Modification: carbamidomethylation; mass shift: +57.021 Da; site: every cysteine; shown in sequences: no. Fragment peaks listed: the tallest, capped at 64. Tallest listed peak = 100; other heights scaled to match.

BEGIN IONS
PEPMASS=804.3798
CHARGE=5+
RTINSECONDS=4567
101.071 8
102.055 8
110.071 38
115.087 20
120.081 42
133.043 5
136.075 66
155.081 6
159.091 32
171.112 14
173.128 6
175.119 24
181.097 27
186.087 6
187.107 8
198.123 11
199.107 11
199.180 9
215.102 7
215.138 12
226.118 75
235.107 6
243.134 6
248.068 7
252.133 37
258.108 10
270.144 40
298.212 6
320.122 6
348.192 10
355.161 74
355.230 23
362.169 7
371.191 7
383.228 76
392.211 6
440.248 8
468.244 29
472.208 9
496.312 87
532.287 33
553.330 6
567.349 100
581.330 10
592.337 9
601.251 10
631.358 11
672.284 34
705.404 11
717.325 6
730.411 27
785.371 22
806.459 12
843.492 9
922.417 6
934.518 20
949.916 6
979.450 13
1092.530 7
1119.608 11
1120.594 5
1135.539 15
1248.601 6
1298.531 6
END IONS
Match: [Delta:H(2)C(2)]-ATAILAYLPQELLGTSCYEYFHQDDIGHLAECHR, low, 40%; alternatively something unlisted, low, 60%
Labelled peaks: y1 175.119, y3 472.208, y4 601.251, y5 672.284, y6 785.371, y8 979.450, y9 1092.530, b2 199.107, b3 270.144, b4 383.228, b5 496.312, b6 567.349, b7 730.411, b8 843.492, b2-H2O 181.097, b3-H2O 252.133, a2 171.112, internal-PQ-CO 198.123, internal-EL-CO 215.138, internal-PQ 226.118, internal-AY 235.107, internal-EL 243.134, internal-SC 248.068, internal-QE 258.108, internal-AIL 298.212, internal-LAY 348.192, internal-PQE 355.161, internal-QEL 371.191, internal-LPQE 468.244, internal-PQELL 581.330, Q immonium 101.071, E immonium 102.055, H immonium 110.071, F immonium 120.081, C(cam) immonium 133.043, Y immonium 136.075

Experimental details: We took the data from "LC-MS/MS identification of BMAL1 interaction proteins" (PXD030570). Species sampled: Homo sapiens. Cleavage enzyme: trypsin. Spectra were recorded on Q Exactive using HCD fragmentation.